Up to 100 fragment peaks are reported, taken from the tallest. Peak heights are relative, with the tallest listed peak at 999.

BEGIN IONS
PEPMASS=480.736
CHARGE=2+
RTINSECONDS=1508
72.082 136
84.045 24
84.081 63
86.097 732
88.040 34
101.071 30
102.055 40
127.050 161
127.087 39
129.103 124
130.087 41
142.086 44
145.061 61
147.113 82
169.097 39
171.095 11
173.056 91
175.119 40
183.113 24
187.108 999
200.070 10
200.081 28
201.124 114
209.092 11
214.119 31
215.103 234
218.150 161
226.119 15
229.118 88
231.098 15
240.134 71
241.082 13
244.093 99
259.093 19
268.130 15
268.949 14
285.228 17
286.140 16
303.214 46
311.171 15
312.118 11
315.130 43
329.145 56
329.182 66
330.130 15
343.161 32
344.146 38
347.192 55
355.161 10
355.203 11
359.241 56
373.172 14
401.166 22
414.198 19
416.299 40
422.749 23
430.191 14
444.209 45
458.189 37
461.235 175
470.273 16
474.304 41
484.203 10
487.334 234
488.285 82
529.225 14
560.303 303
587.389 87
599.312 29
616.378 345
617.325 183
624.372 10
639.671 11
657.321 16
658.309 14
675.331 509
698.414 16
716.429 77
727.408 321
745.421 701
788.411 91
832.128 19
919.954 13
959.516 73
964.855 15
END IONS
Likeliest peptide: GDLDVNEAK
Probability: 99%
Modifications: none | Theoretical neutral mass: 959.4560 Da | Cleavages seen: 7 of 8 | From protein: Proline--tRNA ligase (proS, A0A0B7H3D2) | Residues: 303-311 | Residues the ladder does not order: G1-D2
Peak labels:
72.082,imm V
84.045,imm E-H2O
84.081,imm K-NH3
86.097,imm L/I
88.040,imm D
102.055,imm E
129.103,y1-H2O
130.087,y1-NH3
145.061,a2
147.113,y1
173.056,b2
201.124,y2-NH3
218.150,y2
268.130,b3-H2O
286.140,b3
315.130,int NEA
329.145,int DVN
329.182,y3-H2O
343.161,int VNE
347.192,y3
373.172,a4
401.166,b4
414.198,int VNEA
444.209,y4-NH3
458.189,int DVNE
461.235,y4
560.303,y5
657.321,y6-H2O
658.309,y6-NH3
675.331,y6
788.411,y7
Likely interfering peptide: DVEEALRK (2+), giving b2 215.103, y2 303.214, b3 344.146, y3 416.299, y4 487.334, y5 616.378, y6 745.421

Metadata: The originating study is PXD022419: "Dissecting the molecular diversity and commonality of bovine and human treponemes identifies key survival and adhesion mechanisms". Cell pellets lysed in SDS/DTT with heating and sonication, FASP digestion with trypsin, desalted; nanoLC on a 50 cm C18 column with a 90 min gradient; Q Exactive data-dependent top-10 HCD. Sample details: organism: Treponema phagedenis; material: cell pellet. The digest was prepared with trypsin. The data come from Q Exactive.